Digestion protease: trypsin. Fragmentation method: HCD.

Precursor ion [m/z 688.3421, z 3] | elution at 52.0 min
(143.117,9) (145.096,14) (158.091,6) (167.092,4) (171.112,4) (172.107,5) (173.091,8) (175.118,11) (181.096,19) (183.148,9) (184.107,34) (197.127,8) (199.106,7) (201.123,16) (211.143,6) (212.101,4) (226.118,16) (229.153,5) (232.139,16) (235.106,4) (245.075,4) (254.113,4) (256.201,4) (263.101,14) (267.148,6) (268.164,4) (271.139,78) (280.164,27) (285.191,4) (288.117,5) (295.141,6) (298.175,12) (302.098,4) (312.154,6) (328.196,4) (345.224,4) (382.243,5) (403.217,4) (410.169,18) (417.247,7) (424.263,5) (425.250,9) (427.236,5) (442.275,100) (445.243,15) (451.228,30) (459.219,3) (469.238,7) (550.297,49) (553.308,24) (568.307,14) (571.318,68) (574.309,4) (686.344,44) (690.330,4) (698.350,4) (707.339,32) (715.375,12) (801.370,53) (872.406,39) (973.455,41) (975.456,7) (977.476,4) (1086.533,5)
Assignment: [+57.0215]-VNPTVFFDITADDEPLGR
Certainty: leaning, 75%
Other candidates: none in contention
Matched peaks: int. LG-CO 143.117, int. TA-CO 145.096, y1-NH3 158.091, int. LG 171.112, int. TA 173.091, y1 175.118, int. PT-H2O 181.096, int. PL-CO 183.148, int. NP-CO 184.107, int. PT 199.106, int. TV 201.123, int. PL 211.143, int. NP 212.101, y2 232.139, int. FD-CO 235.106, int. DE 245.075, b2-NH3 254.113, int. FD 263.101, int. FF-CO 267.148, int. PLG 268.164, b2 271.139, int. PTV-H2O 280.164, int. TAD 288.117, int. FF 295.141, int. PTV 298.175, int. ADD 302.098, y3-NH3 328.196, y3 345.224, int. FFD 410.169, y4-H2O 424.263, y4-NH3 425.250, y4 442.275, int. PTVF 445.243, b4-H2O 451.228, b4 469.238, b5-H2O 550.297, y5-H2O 553.308, b5 568.307, y5 571.318, y6 686.344, b6-NH3 698.350, int. PTVFFD 707.339, b6 715.375, y7 801.370, y8 872.406, y9 973.455, b8 977.476, y10 1086.533